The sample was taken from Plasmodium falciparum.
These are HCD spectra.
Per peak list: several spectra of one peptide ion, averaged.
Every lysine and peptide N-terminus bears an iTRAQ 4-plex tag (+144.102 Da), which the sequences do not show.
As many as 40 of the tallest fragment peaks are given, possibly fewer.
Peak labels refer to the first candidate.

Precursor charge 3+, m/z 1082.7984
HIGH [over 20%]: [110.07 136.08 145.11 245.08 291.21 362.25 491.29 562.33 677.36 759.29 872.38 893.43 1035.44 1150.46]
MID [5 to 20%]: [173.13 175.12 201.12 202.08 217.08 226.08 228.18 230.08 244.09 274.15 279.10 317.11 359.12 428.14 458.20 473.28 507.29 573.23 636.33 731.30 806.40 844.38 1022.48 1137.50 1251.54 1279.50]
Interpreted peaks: 291.21 is y1+ +K; 362.25 is y2+ +A; 491.29 is y3+ +E; 562.33 is y4+ +A; 677.36 is y5+ +D; 806.40 is y6+ +E; 893.43 is y7+ +S; 1022.48 is y8+ +E; 1137.50 is y9+ +D; 1251.54 is y10+ +N; 458.20 is b3+ +E(pyro)SD; 573.23 is b4+ +D; 759.29 is b6+ +GE; 872.38 is b7+ +L; 1035.44 is b8+ +Y; 1150.46 is b9+ +D; 1279.50 is b10+ +E; 473.28 is y3-H2O+; 731.30 is a6+; 844.38 is a7+; 173.13 is int. LS-CO; 201.12 is int. LS; 202.08 is int. NS; 217.08 is int. ES; 226.08 is int. EN-H2O; 230.08 is int. ND; 244.09 is int. EN; 245.08 is int. DE; 279.10 is int. YD; 317.11 is int. NSD; 359.12 is int. DEN; 136.08 is immonium Y; 145.11 is whole tag
Suggested sequence: E(pyro)SDDGELYDENSDLSTVNDESEDAEAK - 99%
PTMs: cyclisation to pyroglutamate on E1
Theoretical neutral mass: 3245.3735 Da
Cleavages seen: 17 of 26
Residues whose order the peaks leave open: E1-D3, G5-E6, N11-V17